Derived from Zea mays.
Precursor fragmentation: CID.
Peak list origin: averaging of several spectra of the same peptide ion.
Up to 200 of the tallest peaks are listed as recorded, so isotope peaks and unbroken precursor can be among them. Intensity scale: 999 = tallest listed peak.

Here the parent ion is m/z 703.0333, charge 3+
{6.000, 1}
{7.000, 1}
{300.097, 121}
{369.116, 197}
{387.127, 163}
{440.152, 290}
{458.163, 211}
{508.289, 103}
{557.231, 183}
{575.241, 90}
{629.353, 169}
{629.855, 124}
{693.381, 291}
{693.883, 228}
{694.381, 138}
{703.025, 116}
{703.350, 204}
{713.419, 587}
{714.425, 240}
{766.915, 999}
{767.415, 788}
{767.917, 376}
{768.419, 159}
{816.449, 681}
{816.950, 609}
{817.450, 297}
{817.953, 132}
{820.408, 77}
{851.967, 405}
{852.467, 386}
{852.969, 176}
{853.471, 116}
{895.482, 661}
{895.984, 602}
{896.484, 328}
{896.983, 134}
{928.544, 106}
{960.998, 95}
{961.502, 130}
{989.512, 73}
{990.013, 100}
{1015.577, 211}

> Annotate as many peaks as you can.
713.42 y7, 928.54 y9, 1015.58 y10, 508.29 y10^2, 629.35 y12^2, 693.38 y13^2, 766.92 y14^2, 816.45 y15^2, 851.97 y16^2, 895.48 y17^2, 961.00 y18^2, 989.51 y19^2, 575.24 b6, 300.10 b3-18, 387.13 b4-18, 458.16 b5-18, 557.23 b6-18, 703.03 parent^3, 629.86 y12^2+i, 693.88 y13^2+i, 694.38 y13^2+2i, 703.35 parent^3+i, 714.43 y7+i, 767.42 y14^2+i, 767.92 y14^2+2i, 768.42 y14^2+3i, 816.95 y15^2+i, 817.45 y15^2+2i, 817.95 y15^2+3i, 852.47 y16^2+i, 852.97 y16^2+2i, 853.47 y16^2+3i, 895.98 y17^2+i, 896.48 y17^2+2i, 896.98 y17^2+3i, 961.50 y18^2+i, 990.01 y19^2+i

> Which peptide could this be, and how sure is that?
EGMSAVFQEISSKPVTAGLR [99%]

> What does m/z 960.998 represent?
For m/z 960.998, the assignment is y18^2: the last 18 residues (MSAVFQEISSKPVTAGLR), charge 2+.

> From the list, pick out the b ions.
b6.